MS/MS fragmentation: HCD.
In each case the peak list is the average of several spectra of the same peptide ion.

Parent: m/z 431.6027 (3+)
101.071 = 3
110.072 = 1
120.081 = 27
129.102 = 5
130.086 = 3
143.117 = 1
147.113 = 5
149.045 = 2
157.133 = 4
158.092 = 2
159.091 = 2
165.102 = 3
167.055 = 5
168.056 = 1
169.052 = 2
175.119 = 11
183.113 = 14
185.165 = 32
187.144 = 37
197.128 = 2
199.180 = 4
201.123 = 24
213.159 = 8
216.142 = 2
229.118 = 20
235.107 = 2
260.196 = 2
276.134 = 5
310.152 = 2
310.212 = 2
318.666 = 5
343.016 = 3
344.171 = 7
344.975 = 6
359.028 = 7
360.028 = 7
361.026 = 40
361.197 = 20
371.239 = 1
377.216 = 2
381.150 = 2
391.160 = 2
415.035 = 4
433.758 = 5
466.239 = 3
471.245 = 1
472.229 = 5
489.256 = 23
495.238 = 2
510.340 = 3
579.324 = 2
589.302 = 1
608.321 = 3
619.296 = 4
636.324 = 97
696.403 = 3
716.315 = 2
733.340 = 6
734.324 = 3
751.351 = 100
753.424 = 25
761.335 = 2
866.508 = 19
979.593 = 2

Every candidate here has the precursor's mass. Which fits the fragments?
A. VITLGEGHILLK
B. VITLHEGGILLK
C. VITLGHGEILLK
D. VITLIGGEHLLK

VITLIGGEHLLK, candidate D. Per candidate, the matched b and y ions number 7 for A, 7 for B, 7 for C and 11 for D.

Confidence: 0.99
Annotated peaks: y(1) +K (147.11); y(2) +L (260.20); y(3)^2 +L (187.14); y(4) +H (510.34); y(6) +GE (696.40); y(7) +G (753.42); y(7)^2 (377.22); y(8) +I (866.51); y(8)^2 (433.76); y(9) +L (979.59); b(2) +VI (213.16); y(1)-H2O (129.10); y(1)-NH3 (130.09); a(2) (185.17); int. GGEH (381.15); imm. H (110.07)